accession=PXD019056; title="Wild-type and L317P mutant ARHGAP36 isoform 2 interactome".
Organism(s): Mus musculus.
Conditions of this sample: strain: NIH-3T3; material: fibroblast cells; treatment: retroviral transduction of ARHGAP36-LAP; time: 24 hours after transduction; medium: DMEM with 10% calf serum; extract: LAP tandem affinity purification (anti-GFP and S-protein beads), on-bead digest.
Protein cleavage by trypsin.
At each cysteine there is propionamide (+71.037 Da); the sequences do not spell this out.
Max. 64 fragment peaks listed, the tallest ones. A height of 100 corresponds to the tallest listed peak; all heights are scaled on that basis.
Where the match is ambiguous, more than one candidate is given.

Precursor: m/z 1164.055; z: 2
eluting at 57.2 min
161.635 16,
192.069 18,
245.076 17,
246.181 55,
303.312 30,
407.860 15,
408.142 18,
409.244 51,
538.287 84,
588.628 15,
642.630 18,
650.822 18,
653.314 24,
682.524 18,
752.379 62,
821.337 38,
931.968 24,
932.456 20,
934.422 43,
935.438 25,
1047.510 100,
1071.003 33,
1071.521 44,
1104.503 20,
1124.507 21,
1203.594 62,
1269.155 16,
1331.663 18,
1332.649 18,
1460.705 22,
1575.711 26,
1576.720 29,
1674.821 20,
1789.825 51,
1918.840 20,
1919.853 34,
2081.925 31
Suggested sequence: ADYDREALLGVQEDVDEYVK
Conf.: near certain
Could also be: none in contention
Molecular formula: C101H155N25O38
Share of listed intensity explained: 75%
Cleavages seen: 13 of 19
Source protein: Reticulocalbin-2 (Rcn2, Q8BP92)
Residues: 40-59
Matched peaks:
161.635 16 = unassigned,
192.069 18 = unassigned,
245.076 17 = internal ED,
246.181 55 = y2,
303.312 30 = unassigned,
407.860 15 = unassigned,
408.142 18 = internal DEY,
409.244 51 = y3,
538.287 84 = y4,
588.628 15 = unassigned,
642.630 18 = unassigned,
650.822 18 = unassigned,
653.314 24 = y5,
682.524 18 = unassigned,
752.379 62 = y6,
821.337 38 = b7,
931.968 24 = y16++,
932.456 20 = unassigned,
934.422 43 = b8,
935.438 25 = unassigned,
1047.510 100 = b9,
1071.003 33 = y18++,
1071.521 44 = unassigned,
1104.503 20 = unassigned,
1124.507 21 = y9,
1203.594 62 = b11,
1269.155 16 = unassigned,
1331.663 18 = b12,
1332.649 18 = unassigned,
1460.705 22 = b13,
1575.711 26 = b14,
1576.720 29 = b14 isotope,
1674.821 20 = b15,
1789.825 51 = b16,
1918.840 20 = b17,
1919.853 34 = b17 isotope,
2081.925 31 = b18